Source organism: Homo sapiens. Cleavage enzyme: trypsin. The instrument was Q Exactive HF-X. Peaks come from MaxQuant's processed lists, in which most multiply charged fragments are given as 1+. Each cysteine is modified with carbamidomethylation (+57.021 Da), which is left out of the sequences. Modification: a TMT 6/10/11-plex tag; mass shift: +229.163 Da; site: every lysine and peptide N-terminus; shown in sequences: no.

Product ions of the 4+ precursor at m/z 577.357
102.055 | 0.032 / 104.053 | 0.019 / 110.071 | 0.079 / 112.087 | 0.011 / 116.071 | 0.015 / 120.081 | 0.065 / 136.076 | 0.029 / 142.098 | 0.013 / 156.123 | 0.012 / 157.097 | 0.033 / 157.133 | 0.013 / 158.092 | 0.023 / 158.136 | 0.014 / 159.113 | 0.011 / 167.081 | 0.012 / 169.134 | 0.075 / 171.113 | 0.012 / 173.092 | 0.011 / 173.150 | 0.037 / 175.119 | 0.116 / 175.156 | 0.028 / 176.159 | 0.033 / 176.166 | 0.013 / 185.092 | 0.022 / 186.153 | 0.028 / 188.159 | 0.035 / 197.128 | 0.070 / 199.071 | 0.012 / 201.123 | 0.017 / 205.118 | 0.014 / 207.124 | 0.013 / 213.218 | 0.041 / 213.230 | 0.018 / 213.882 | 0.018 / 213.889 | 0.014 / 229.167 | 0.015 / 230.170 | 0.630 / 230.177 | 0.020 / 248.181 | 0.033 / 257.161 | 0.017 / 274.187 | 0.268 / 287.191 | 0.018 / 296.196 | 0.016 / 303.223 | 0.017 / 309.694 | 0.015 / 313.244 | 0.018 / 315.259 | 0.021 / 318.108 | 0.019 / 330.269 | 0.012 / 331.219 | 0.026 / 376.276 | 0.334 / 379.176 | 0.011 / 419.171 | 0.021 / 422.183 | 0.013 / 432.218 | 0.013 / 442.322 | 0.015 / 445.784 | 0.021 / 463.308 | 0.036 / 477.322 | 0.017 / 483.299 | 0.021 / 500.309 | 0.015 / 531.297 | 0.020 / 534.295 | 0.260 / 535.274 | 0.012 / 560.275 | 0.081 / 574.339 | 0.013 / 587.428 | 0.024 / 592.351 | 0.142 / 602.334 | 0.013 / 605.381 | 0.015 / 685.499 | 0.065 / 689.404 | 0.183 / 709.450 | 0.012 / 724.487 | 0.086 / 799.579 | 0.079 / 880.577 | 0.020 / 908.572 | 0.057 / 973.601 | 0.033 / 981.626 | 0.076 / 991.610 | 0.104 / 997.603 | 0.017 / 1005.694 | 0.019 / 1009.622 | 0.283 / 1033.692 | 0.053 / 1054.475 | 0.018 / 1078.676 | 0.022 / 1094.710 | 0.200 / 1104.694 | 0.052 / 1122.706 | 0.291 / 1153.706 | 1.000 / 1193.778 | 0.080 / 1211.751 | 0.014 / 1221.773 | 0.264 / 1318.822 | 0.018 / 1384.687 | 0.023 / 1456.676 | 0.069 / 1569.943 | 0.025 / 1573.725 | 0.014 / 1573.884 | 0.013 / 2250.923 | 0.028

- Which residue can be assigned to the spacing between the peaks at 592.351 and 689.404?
  A residue mass of 97.053, that of proline (P), matches the observed gap of 97.053.

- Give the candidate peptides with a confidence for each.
  KHPSTLVPVVTPSEK [0.99]

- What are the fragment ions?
  precursor++: 1153.706
intact tag: 230.170
y1: 376.276
b6: 1122.706
b5: 1009.622
b7: 1221.773
a6: 1094.710
y4: 689.404
y3: 592.351
b5-H2O: 991.610
b2: 724.487
a7: 1193.778
Imm-H: 110.071
a5: 981.626
b4: 908.572
b6-H2O: 1104.694
Imm-E: 102.055
b1: 587.428
b4-H2O++: 445.784
a4: 880.577
b8: 1318.822
int. VPV: 296.196
y3-H2O: 574.339
b9++: 709.450

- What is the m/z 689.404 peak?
  m/z 689.404 is assigned as y4, that is, the last 4 residues (PSEK), charge 1+.